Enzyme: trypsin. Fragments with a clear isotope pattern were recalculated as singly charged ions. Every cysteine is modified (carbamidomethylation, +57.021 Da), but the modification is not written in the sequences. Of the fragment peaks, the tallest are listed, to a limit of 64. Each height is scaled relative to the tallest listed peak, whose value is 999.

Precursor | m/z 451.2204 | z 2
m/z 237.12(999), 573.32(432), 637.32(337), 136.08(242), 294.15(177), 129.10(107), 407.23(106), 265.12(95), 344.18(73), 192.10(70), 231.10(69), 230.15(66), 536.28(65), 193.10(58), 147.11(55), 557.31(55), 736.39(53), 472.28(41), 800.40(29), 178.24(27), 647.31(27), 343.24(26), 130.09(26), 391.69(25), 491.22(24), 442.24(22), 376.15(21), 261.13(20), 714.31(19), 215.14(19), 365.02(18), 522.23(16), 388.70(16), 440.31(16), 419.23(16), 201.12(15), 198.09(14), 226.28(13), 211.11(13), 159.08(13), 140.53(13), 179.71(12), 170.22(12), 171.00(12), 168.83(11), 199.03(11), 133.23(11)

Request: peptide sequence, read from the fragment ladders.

Precursor record: m/z 451.2204 | charge 2+ | neutral mass 900.426 Da.

y series | from C-terminus | start H2O + H+ (19.018):
y1 147.11: +128.09 = K
y2 294.15: +147.04 = M(+15.99)
y3 407.23: +113.08 = L/I
y4 536.28: +129.05 = E
y5 637.32: +101.04 = T
y6 800.40: +163.08 = Y
From the final y ion to the whole peptide (MH+): 101.03 = T

Peptide matched to the spectrum: TYTEIM[+15.9949]K, computed mass 900.426 Da. Telling L from I takes more than these masses.

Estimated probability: 0.99
Annotated peaks:
mz,ion
129.10,y1-18
130.09,y1-17
136.08,Y immonium
147.11,y1
230.15,y2-64
231.10,int. TE
237.12,a2
261.13,int. IM[+15.9949]
265.12,b2
294.15,y2
343.24,y3-64
344.18,int. TEI
391.69,y6-18^2
407.23,y3
472.28,y4-64
491.22,int. TEIM[+15.9949]
536.28,y4
573.32,y5-64
637.32,y5
736.39,y6-64
800.40,y6